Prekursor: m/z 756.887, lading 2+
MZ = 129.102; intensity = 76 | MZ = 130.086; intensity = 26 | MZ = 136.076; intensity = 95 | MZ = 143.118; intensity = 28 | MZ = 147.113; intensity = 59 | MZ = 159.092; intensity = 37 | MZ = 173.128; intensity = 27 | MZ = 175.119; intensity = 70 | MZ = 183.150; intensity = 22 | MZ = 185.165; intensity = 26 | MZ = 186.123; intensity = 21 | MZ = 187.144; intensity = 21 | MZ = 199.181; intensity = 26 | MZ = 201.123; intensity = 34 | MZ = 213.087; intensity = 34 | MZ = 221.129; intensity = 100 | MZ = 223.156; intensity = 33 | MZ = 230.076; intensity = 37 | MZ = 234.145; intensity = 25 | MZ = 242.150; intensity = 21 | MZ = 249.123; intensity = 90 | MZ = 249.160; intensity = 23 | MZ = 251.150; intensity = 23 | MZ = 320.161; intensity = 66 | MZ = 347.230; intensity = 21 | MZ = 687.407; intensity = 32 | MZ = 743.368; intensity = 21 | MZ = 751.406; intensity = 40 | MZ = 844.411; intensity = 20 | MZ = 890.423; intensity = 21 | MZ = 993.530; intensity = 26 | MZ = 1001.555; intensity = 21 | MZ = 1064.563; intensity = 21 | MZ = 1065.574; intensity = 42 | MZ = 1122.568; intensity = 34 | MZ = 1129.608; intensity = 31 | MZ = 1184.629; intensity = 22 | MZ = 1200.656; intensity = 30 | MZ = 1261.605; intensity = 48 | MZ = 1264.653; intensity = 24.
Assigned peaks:
- 147.113: y1+ +K
- 234.145: y2+ +S
- 347.230: y3+ +L
- 751.406: y7+
- 993.530: y9+ +EI
- 1122.568: y10+ +E
- 1264.653: y12+ +AA
- 249.123: b2+ +TF
- 320.161: b3+ +A
- 129.102: y1-H2O+
- 130.086: y1-NH3+
- 687.407: y7-CH4SO+
- 1129.608: y11-CH4SO+
- 1200.656: y12-CH4SO+
- 1261.605: b12-H2O+
- 221.129: a2+
Plausible peptides:
1. TFAAEEISAM[Oxidation]VLSK 0.99
Modified residues: oxidation on M10 | Molecular formula: C66H109N15O23S | Matched intensity: 49% | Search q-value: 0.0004 | Observed mass: 1511.759 Da | Order taken from the database: T1-F2, E6-I7, S8-V11

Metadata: Cleaved with trypsin. The instrument used was Orbitrap Fusion Lumos.